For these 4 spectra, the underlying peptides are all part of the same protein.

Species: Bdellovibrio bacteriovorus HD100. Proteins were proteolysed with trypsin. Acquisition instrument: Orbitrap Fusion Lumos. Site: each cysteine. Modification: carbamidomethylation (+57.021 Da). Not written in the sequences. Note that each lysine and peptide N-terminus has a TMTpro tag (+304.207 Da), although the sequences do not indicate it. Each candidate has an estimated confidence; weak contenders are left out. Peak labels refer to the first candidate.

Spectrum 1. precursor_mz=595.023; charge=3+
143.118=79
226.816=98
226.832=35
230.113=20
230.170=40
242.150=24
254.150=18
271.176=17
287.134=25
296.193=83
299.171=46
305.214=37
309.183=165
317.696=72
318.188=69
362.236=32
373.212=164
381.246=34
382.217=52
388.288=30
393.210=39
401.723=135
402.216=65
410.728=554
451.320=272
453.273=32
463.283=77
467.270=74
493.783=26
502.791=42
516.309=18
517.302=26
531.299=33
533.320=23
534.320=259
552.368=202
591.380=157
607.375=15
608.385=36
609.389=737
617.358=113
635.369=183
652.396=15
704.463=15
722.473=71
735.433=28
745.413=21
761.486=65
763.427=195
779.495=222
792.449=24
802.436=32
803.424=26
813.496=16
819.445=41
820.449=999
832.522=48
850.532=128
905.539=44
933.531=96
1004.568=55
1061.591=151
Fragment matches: y1 (451.32), y2 (552.37), y3 (609.39), y4 (722.47), y5 (779.50), y6 (850.53), b1 (362.24), b2 (463.28), b3 (534.32), b4 (635.37), b5 (763.43), b6 (820.45), b7 (933.53), b8 (1004.57), b9 (1061.59), y3-H2O (591.38), y3-H2O(2+) (296.19), y4-H2O (704.46), y5-H2O (761.49), y5-H2O(2+) (381.25), y6-H2O (832.52), b3-H2O (516.31), b4-H2O (617.36), b5-H2O (745.41), b6-H2O (802.44), b6-NH3 (803.42), a4 (607.38), a5 (735.43), a6 (792.45), a7 (905.54), int. TQ (230.11), int. GIA (242.15), int. TQG (287.13), int. QGI (299.17), whole tag (305.21)
Candidate peptides:
  GTATQGIAGIGTK: 0.99

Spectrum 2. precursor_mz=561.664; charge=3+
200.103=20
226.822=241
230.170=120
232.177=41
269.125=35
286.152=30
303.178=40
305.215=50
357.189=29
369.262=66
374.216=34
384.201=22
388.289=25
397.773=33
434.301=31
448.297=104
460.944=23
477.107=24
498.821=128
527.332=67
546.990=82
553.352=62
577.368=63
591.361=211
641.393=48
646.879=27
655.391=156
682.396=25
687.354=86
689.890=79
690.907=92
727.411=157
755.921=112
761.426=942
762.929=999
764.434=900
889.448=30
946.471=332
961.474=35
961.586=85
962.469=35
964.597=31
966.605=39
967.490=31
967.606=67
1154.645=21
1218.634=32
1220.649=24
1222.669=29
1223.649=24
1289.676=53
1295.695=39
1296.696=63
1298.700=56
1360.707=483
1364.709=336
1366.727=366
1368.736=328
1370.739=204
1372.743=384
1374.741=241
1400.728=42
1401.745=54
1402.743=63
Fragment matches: y2 (303.18), y3 (374.22), y6 (687.35), y8 (889.45), y9 (946.47), b1(2+) (369.26), b2(2+) (397.77), b3(2+) (448.30), b4(2+) (498.82), b5(2+) (527.33), b6(2+) (591.36), b7(2+) (655.39), b8(2+) (690.91), y2-NH3 (286.15), y3-NH3 (357.19), b7-NH3(2+) (646.88), b8-NH3(2+) (682.40), whole tag (305.22)
Candidate peptides:
  KGTTGQQAQR: 0.99

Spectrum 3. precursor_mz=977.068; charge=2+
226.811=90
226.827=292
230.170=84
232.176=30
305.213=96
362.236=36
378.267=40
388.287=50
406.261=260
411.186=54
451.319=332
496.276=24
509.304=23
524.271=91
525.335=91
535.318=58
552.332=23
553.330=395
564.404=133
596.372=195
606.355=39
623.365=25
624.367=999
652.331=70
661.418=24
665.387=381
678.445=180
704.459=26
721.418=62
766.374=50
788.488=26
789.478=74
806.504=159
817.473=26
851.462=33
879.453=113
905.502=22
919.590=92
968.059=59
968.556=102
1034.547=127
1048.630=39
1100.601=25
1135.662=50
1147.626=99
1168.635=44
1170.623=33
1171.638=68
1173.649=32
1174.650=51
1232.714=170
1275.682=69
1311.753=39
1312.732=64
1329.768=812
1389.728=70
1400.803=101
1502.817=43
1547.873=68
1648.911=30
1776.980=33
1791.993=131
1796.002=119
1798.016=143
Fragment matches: y1 (451.32), y2 (564.40), y3 (678.45), y4 (806.50), y5 (919.59), y6 (1048.63), y7 (1135.66), y8 (1232.71), y9 (1329.77), y9(2+) (665.39), y10 (1400.80), y11 (1547.87), b1 (406.26), b2 (553.33), b3 (624.37), b4 (721.42), b6 (905.50), b7 (1034.55), b8 (1147.63), b9 (1275.68), b10 (1389.73), b11 (1502.82), y3-NH3 (661.42), y4-NH3 (789.48), y9-H2O (1311.75), y9-NH3 (1312.73), b2-H2O (535.32), b3-H2O (606.36), a1 (378.27), a2 (525.34), a3 (596.37), parent-H2O(2+) (968.06), parent-NH3(2+) (968.56), int. PPSE (411.19), int. PPSEI (524.27), int. PPSEIQ (652.33), whole tag (305.21)
Candidate peptides:
  TFAPPSEIQNLK: 0.99

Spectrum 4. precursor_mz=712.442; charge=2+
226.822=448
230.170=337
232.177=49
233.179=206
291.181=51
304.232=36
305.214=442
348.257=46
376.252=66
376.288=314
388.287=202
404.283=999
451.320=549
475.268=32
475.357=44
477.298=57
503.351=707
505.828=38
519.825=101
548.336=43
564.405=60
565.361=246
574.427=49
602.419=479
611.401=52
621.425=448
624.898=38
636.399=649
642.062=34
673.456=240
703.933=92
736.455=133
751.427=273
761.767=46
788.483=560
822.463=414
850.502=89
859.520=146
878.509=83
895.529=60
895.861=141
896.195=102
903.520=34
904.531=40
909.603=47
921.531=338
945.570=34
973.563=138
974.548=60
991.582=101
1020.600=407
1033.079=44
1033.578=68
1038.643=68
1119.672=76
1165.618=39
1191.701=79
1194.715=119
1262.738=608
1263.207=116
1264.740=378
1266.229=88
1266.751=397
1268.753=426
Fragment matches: y1 (451.32), y2 (565.36), y3 (636.40), y4 (751.43), y5 (822.46), y6 (921.53), y7 (1020.60), b1 (404.28), b2 (503.35), b3 (602.42), b4 (673.46), b5 (788.48), b6 (859.52), b7 (973.56), y2-NH3 (548.34), y6-H2O (903.52), a1 (376.29), a2 (475.36), a3 (574.43), a7 (945.57), parent-NH3(2+) (703.93), whole tag (305.21)
Candidate peptides:
  VVVADANK: 0.99

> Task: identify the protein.
Hypothetical abductin-like protein (Bd0834, Q6MPL5).

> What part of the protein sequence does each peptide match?
TFAPPSEIQNLK (193-204), VVVADANK (427-434), KGTTGQQAQR (439-448), GTATQGIAGIGTK (560-572).

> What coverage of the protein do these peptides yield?
Coverage by residue: 43 of 707 (6%).